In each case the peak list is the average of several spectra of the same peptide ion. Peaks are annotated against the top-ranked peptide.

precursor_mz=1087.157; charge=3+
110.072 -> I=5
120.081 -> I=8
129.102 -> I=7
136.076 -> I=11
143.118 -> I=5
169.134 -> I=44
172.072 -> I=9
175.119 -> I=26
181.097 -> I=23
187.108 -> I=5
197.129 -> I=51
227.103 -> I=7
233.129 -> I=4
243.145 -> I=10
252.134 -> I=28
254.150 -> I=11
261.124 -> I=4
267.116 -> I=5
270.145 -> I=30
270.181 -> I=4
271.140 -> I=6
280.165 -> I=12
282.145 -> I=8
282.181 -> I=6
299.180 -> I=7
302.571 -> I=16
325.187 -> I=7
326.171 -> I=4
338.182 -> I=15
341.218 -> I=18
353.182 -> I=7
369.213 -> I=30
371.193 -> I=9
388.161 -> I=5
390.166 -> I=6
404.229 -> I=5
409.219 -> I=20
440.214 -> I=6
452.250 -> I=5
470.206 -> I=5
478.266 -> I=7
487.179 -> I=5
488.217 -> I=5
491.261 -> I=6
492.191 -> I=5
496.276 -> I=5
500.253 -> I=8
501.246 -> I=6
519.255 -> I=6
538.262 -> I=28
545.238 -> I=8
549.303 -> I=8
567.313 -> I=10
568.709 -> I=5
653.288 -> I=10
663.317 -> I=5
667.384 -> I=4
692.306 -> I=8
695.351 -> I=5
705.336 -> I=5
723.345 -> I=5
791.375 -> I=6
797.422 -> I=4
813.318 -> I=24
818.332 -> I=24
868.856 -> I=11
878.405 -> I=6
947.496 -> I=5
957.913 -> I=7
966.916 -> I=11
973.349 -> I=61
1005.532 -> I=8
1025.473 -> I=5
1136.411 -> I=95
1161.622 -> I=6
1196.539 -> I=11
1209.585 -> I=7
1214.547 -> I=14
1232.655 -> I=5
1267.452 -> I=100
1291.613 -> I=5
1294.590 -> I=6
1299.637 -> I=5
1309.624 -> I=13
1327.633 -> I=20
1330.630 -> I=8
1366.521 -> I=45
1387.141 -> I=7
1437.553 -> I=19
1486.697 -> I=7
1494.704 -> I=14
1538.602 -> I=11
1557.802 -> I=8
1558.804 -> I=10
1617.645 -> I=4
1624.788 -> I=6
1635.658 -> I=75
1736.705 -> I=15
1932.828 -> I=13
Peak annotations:
* 175.119 = y1 +R
* 338.182 = y2 +Y
* 409.219 = y3 +A
* 538.262 = y4 +E
* 653.288 = y5 +D
* 813.318 = y6 +C(cam)
* 973.349 = y7 +C(cam)
* 487.179 = y7++
* 1136.411 = y8 +Y
* 568.709 = y8++
* 1267.452 = y9 +M
* 1366.521 = y10 +V
* 1437.553 = y11 +A
* 1538.602 = y12 +T
* 1635.658 = y13 +P
* 818.332 = y13++
* 1736.705 = y14 +T
* 868.856 = y14++
* 1932.828 = y16 +PV
* 966.916 = y16++
* 187.108 = b2 +VS
* 1214.547 = b13
* 1327.633 = b14 +I
* 1624.788 = b17 +PVT
* 261.124 = y4-NH3++
* 1617.645 = y13-H2O
* 957.913 = y16-H2O++
* 282.181 = b3-H2O
* 369.213 = b4-H2O
* 791.375 = b8-H2O
* 878.405 = b9-H2O
* 1025.473 = b10-H2O
* 1196.539 = b13-H2O
* 1309.624 = b14-H2O
* 1299.637 = a14
* 169.134 = int(PV-CO)
* 172.072 = int(GGG)
* 197.129 = int(PV)
* 252.134 = int(PTA-H2O)
* 270.145 = int(PTA)
* 325.187 = int(GGIP)
* 371.193 = int(TPTA)
* 496.276 = int(PVTPT)
* 500.253 = int(PTAVM)
* 567.313 = int(PVTPTA)
* 663.317 = int(PTAVMY)
* 120.081 = immonium F
* 136.076 = immonium Y
What it could be:
* VSISSMGFSFGGGIPVTPTAVMYC(cam)C(cam)DEAYR [99%]
Modifications: carbamidomethylation on C24 and carbamidomethylation on C25
Theoretical neutral mass: 3258.4494 Da
Backbone bonds with an ion: 17 of 29
Stretches of unproven order: V1-S2, I3-G13, P15-V16

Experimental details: Taxonomy: Escherichia coli. Peptide fragmentation: HCD.